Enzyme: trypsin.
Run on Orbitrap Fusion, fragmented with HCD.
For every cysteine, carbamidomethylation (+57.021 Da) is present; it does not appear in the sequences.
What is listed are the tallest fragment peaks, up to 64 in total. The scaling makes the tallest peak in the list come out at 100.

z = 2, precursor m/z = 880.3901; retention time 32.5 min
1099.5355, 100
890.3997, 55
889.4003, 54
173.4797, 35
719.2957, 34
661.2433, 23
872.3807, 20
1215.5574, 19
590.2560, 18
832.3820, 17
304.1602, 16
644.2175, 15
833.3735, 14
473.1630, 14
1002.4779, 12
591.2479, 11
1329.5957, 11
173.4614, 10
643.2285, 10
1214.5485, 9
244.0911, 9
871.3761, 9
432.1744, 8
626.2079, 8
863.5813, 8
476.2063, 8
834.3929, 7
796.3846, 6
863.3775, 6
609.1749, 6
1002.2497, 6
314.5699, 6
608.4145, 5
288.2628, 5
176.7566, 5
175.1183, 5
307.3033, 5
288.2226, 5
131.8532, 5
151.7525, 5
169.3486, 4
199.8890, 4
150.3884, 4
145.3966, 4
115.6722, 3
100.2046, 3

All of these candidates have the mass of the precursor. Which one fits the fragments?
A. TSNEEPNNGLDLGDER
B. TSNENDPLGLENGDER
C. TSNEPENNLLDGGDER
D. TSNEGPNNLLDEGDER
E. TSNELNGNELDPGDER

B

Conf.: 99%
Marked peaks:
* 1099.5355 = y10
* 890.3997 = y8 iso1
* 889.4003 = y8
* 719.2957 = y6
* 661.2433 = b6
* 872.3807 = y8-NH3
* 590.2560 = y5
* 832.3820 = y7
* 304.1602 = y2
* 644.2175 = b6-NH3
* 473.1630 = internal NEND
* 1002.4779 = y9
* 643.2285 = b6-H2O
* 1214.5485 = y11
* 244.0911 = internal NE
* 871.3761 = b8
* 432.1744 = b4
* 476.2063 = y4
* 175.1183 = y1